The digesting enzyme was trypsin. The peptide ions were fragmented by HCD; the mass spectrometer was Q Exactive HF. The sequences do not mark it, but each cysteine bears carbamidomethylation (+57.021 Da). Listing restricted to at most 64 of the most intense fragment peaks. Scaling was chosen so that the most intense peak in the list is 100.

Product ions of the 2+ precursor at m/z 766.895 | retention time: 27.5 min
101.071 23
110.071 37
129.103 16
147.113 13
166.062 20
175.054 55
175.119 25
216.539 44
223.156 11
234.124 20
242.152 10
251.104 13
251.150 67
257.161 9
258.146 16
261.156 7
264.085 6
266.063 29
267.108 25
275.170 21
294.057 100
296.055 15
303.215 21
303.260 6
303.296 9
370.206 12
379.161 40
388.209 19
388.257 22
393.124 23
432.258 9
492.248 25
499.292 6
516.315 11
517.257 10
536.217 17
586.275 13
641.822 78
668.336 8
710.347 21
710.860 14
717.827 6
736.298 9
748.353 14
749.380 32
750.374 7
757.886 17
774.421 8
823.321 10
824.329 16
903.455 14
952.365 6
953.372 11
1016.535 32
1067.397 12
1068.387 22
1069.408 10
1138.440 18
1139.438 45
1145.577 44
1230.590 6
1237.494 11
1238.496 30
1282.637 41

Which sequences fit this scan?
- LHHELENVEEKR	confident, 99%

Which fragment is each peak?
641.82 (y10++), 251.15 (b2+), 1145.58 (y9+), 1282.64 (y10+), 110.07 (imm. H), 1016.54 (y8+), 175.12 (y1+), 710.35 (y11++), 303.22 (y2+), 388.21 (b3+), 757.89 (p-H2O++), 903.46 (y7+), 223.16 (a2+), 517.26 (b4+), 432.26 (y3+), 774.42 (y6+), 1230.59 (b10+)

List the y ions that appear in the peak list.
y1, y2, y3, y6, y7, y8, y9, y10 and y11.

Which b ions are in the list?
b2, b3, b4 and b10.

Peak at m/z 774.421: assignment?
The peak at m/z 774.421 is y6+: the last 6 residues (NVEEKR), charge 1+.

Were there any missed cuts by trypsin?
1, located after K11.